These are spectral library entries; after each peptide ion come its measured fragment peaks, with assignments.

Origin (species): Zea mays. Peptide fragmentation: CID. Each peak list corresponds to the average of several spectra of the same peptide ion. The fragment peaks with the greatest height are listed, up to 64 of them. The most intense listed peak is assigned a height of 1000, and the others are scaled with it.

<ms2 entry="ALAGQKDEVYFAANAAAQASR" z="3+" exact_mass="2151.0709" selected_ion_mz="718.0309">
<mass_to_charge>201.121 230.111 231.108 262.151 299.136 311.137 333.183 358.169 407.207 430.217 456.742 461.243 486.225 496.237 505.245 524.269 532.280 538.272 554.297 563.312 587.291 597.792 602.553 603.317 604.308 611.265 611.804 620.805 621.303 625.807 633.311 635.299 647.325 657.318 665.309 674.355 682.844 705.342 712.027 712.356 716.336 720.329 720.386 720.853 721.358 739.870 764.370 769.331 775.382 788.396 810.903 813.409 842.411 846.928 859.433 863.437 880.421 887.466 912.471 913.446 930.466 1047.505 1075.535 1077.539</mass_to_charge>
<rel_int>136 86 135 98 64 126 289 72 75 72 90 346 87 98 82 67 619 270 167 84 73 117 97 1000 189 81 366 66 74 144 237 96 352 88 70 482 269 83 84 196 181 71 82 129 357 140 121 119 327 725 123 112 80 70 381 73 68 74 392 118 222 115 249 174</rel_int>
<ann>"" "" "" "y(2)" "" "internal-YF" "y(3)" "internal-AQAS" "b(8)^2" "y(9)^2" "b(9)^2" "y(4)" "" "" "" "" "y(5)" "b(10)^2" "" "" "" "" "" "y(6)" "" "" "b(11)^2" "y(12)^2" "y(12)^2+i" "" "" "" "b(12)^2" "" "" "y(7)" "b(13)^2" "" "precursor-18^3" "precursor-17^3" "" "" "" "" "" "b(14)^2" "" "" "b(15)^2" "y(8)" "b(16)^2" "b(8)" "y(9)-17" "" "y(9)" "" "" "" "b(9)" "y(10)-17" "y(10)" "" "b(10)" "y(11)"</ann>
</ms2>
Conf.: 99%